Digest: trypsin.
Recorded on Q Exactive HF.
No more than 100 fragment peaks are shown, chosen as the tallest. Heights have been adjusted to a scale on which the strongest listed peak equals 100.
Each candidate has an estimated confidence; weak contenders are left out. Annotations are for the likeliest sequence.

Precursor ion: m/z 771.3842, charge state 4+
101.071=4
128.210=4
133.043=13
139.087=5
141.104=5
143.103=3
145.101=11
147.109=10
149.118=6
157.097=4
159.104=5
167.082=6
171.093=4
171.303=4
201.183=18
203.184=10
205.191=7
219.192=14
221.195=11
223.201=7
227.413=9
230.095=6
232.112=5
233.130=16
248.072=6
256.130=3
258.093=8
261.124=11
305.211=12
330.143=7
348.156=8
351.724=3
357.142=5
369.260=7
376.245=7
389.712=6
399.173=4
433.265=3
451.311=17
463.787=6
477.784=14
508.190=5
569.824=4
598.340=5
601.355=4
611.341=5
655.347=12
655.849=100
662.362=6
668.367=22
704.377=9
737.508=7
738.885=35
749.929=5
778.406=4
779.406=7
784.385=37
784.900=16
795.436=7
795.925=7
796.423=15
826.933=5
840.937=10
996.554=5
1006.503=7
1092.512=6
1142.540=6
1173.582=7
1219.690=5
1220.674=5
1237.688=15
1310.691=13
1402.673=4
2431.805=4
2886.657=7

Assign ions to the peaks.
immonium Q	101.071
immonium C(cam)	133.043
tag ion	305.211
int(PYS-H2O)	330.143
int(PYS)	348.156
b1²⁺	369.260
y1	451.311
b3²⁺	477.784
b5²⁺	569.824
b6²⁺	598.340
y2	611.341
b7²⁺	655.849
y3	668.367
b8²⁺	704.377
b1	737.508
y4-NH3	779.406
b9²⁺	784.385
y4	796.423
b10²⁺	840.937
y7	1142.540
b7	1310.691
y9	1402.673

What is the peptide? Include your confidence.
(itraq8)-K(itraq8)GC(cam)PSGDPC(cam)LPYSC(cam)VQGC(cam)K(itraq8) - 99%

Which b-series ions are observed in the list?
b1, b3, b5, b6, b7, b8, b9 and b10.

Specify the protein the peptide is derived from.
Reversion-inducing cysteine-rich protein with Kazal motifs (A0A8C2PBG7), residues 510 to 528 (shared; other genes: 3).